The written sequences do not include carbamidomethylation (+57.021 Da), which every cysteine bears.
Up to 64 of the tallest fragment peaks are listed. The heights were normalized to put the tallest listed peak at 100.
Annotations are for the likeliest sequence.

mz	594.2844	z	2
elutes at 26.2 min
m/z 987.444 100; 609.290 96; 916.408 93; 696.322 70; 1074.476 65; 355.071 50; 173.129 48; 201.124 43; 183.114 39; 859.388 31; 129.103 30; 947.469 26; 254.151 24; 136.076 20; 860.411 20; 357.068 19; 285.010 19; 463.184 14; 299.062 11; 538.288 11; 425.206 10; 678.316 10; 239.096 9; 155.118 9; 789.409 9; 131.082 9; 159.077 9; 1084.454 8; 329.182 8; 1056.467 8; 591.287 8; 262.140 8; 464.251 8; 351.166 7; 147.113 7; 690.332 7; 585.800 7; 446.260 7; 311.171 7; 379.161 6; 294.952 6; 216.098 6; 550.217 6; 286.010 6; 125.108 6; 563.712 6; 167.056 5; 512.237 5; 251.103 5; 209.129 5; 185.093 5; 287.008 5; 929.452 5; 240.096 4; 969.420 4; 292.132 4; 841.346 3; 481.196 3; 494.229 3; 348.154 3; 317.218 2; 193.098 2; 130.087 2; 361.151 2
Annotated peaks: 147.113: y1 +K, 262.140: y2 +D, 425.206: y3 +Y, 512.237: y4 +S, 609.290: y5 +P, 696.322: y6 +S, 859.388: y7 +Y, 916.408: y8 +G, 987.444: y9 +A, 494.229: y9^2, 1074.476: y10 +S, 201.124: b2 +LS, 329.182: b4 +AG, 129.103: y1-18, 130.087: y1-17, 678.316: y6-18, 1056.467: y10-18, 183.114: b2-18, 254.151: b3-18, 311.171: b4-18, 173.129: a2, 131.082: int. SA-28, 159.077: int. SA, 185.093: int. SP, 216.098: int. SAG, 251.103: int. YS, 292.132: int. AGY, 348.154: int. YSP, 379.161: int. SAGY, 463.184: int. PSYD, 136.076: Y immonium
Proposed peptide: LSAGYSPSYDK
Assignment confidence: 99%
Monoisotopic mass: 1186.5506 Da
Intensity explained: 72%
Bond coverage: 10 of 10
Protein match: ELMO domain-containing protein 3 (ELMOD3, Q96FG2)
Protein's organism: Homo sapiens
Stretches of unproven order: none

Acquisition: Source organism: Homo sapiens. The proteins had been digested by trypsin. The fragmentation method was HCD.